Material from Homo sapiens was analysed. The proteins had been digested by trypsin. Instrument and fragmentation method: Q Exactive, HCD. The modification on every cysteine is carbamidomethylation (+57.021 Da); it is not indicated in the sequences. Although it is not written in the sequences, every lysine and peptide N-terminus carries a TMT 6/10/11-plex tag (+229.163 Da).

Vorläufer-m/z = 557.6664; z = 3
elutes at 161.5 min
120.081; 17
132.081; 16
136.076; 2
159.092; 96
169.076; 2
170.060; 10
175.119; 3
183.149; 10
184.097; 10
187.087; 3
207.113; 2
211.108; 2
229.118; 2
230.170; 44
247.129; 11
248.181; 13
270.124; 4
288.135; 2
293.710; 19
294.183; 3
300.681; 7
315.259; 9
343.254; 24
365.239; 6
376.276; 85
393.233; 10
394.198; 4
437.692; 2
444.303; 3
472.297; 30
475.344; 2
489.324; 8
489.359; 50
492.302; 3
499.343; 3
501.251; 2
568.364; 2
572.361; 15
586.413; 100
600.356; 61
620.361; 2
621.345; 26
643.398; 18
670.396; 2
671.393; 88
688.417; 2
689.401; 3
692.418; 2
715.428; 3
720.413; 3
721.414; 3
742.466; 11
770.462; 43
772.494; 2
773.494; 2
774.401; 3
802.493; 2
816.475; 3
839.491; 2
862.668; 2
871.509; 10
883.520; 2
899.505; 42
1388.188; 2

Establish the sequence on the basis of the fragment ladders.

The 3+ precursor at m/z 557.6664 corresponds to a neutral mass of 1669.977 Da.

Start at 19.018 (water plus a proton) and follow the y series from the C-terminus:
y1 376.276: +357.258 = K(+229.16)
y2 489.359: +113.083 = L/I
y3 586.413: +97.054 = P
y4 772.494: +186.081 = W
Whole peptide (MH+) minus the last y ion: 898.49 = an unread stretch

b ladder from the N-terminus, baseline proton = 1.007:
b1 343.254: +342.247 = L/I with the terminal +229.16
b2 472.297: +129.043 = E
b3 600.356: +128.059 = Q
b4 671.393: +71.037 = A
b5 770.462: +99.069 = V
b6 899.505: +129.043 = E

The matching peptide is LEQAVEWPLK; 1669.981 Da is its calculated mass. The steps do not tell L from I, so the letters chosen there are not shown by the ladders.

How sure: 99%
Fragment matches: 586.413 is y(3), 159.092 is W immonium, 671.393 is b(4), 376.276 is y(1), 600.356 is b(3), 489.359 is y(2), 230.170 is whole tag, 770.462 is b(5), 899.505 is b(6), 472.297 is b(2), 343.254 is b(1), 293.710 is y(3)^2+, 643.398 is a(4), 572.361 is a(3), 742.466 is a(5), 871.509 is a(6), 315.259 is a(1), 444.303 is a(2), 772.494 is y(4), 229.118 is internal VE, 211.108 is internal VE-H2O, 883.520 is y(5)-H2O